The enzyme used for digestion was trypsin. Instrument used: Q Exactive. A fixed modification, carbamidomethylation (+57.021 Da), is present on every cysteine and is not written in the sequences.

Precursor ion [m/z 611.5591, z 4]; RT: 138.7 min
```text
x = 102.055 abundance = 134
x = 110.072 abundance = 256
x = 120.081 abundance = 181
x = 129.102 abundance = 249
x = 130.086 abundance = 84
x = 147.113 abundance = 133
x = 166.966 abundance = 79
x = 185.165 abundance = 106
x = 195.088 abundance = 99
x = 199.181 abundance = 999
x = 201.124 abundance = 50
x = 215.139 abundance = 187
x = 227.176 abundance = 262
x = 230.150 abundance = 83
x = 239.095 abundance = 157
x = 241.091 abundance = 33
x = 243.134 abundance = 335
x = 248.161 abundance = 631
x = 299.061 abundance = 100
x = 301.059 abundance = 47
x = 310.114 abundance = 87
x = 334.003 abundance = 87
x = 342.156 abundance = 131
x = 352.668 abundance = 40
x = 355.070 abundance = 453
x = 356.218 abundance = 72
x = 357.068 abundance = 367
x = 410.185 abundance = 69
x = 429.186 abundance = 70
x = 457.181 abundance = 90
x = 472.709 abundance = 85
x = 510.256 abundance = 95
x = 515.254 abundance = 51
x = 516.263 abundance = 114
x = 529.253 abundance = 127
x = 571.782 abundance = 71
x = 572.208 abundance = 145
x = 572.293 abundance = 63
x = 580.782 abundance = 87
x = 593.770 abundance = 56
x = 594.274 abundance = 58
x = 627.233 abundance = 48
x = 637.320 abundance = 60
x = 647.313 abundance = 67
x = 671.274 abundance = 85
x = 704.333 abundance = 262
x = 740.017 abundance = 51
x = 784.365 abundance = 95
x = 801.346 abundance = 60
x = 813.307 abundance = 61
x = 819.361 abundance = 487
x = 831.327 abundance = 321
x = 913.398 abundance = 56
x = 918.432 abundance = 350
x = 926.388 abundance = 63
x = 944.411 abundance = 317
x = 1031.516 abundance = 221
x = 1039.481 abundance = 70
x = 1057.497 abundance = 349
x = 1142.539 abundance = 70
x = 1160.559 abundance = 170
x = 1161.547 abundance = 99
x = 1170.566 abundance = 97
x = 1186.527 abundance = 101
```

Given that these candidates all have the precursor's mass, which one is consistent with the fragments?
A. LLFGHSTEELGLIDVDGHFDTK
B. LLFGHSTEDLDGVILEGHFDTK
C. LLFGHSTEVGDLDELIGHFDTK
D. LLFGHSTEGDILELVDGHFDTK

Option D.

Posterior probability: 99%
Assigned peaks: 147.11 = y1, 248.16 = y2, 510.26 = y4, 647.31 = y5, 704.33 = y6, 352.67 = y6++, 819.36 = y7, 410.19 = y7++, 918.43 = y8, 1031.52 = y9, 516.26 = y9++, 1160.56 = y10, 580.78 = y10++, 637.32 = y11++, 227.18 = b2, 1057.50 = b10, 529.25 = b10++, 1170.57 = b11, 129.10 = y1-H2O, 130.09 = y1-NH3, 230.15 = y2-H2O, 801.35 = y7-H2O, 1142.54 = y10-H2O, 571.78 = y10-H2O++, 1039.48 = b10-H2O, 199.18 = a2, 195.09 = int GH, 215.14 = int LE-CO, 243.13 = int LE, 310.11 = int DGH, 342.16 = int FGH, 356.22 = int ILE, 429.19 = int FGHS, 457.18 = int DGHF, 102.06 = immonium E, 110.07 = immonium H, 120.08 = immonium F